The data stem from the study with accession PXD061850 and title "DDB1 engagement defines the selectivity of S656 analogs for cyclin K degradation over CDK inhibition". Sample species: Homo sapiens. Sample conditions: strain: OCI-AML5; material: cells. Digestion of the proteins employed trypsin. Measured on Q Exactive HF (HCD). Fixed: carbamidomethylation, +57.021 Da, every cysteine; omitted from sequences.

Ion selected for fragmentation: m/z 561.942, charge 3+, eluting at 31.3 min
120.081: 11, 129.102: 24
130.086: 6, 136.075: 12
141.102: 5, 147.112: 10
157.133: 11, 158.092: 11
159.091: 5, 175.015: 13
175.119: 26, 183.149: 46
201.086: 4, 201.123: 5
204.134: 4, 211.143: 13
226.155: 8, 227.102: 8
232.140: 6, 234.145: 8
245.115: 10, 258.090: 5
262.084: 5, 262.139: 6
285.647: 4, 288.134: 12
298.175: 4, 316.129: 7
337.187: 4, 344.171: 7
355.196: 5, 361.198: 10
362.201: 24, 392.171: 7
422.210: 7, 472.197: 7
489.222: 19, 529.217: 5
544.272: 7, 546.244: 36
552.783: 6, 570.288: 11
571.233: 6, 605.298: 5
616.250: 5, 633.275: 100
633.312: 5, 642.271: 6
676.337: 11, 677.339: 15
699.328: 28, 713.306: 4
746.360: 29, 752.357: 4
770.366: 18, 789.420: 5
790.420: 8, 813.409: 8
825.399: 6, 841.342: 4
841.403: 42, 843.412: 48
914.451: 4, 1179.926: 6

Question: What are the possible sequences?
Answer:
1. KPESQEAAPLSGPCGR (0.99)

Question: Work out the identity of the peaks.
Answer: y1 175.119, y2 232.140, y3 392.171, y4 489.222, y4++ 245.115, y5 546.244, y6 633.275, y7 746.360, y8 843.412, y8++ 422.210, y9 914.451, b2 226.155, b3 355.196, b5 570.288, b5++ 285.647, b6 699.328, b7 770.366, b8 841.403, y1-NH3 158.092, y4-NH3 472.197, y5-NH3 529.217, y6-NH3 616.250, y8-H2O 825.399, b3-H2O 337.187, b7-H2O 752.357, a8 813.409, int. PL-CO 183.149, int. EA 201.086, int. LS 201.123, int. PL 211.143, int. PE 227.102, int. PC 258.090, int. PLS 298.175, int. PESQE 571.233, int. PESQEA 642.271

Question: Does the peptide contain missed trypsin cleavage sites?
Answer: No missed cleavages.

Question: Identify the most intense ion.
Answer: The peak at m/z 633.275 belongs to y6, i.e. the last 6 residues (SGPCGR), charge 1+.

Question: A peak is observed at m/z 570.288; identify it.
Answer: At m/z 570.288: b5, corresponding to the first 5 residues (KPESQ), charge 1+.